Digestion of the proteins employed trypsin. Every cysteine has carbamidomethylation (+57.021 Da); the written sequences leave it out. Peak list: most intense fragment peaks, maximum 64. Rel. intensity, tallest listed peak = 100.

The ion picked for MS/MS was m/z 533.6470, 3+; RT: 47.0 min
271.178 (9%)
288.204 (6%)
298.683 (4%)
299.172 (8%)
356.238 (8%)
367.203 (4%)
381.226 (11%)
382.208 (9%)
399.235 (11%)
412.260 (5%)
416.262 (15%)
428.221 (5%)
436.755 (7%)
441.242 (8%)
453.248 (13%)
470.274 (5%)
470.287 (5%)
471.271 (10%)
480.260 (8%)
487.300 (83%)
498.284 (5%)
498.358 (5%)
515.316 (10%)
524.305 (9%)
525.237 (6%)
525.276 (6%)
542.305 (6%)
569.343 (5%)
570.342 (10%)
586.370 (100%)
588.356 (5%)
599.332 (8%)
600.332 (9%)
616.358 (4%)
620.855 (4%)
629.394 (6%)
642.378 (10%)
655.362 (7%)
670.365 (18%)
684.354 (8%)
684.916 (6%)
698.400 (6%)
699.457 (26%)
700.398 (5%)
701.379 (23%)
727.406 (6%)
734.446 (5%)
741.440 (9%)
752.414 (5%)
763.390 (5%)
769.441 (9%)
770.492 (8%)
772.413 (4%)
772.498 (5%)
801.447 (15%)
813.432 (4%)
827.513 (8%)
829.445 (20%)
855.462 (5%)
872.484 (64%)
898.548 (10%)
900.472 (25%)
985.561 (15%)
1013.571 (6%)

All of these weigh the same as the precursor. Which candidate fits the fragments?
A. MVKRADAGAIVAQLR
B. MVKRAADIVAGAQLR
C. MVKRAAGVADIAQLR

Candidate A, MVKRADAGAIVAQLR.

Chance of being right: 99%
Fragment matches:
ion	m/z
y2-17	271.178
y2	288.204
VAQ internal	299.172
y3-17	399.235
IVAQ internal	412.260
y3	416.262
y4-17	470.274
KRAD internal	471.271
y4	487.300
b4-17	498.284
b4	515.316
y5-17	569.343
y5	586.370
y12^2	620.855
b6-17	684.354
y13^2	684.916
y6	699.457
b6	701.379
y14^2	734.446
y7	770.492
b7	772.413
a8	801.447
y8	827.513
b8	829.445
a9	872.484
y9	898.548
b9	900.472
a10	985.561
b10	1013.571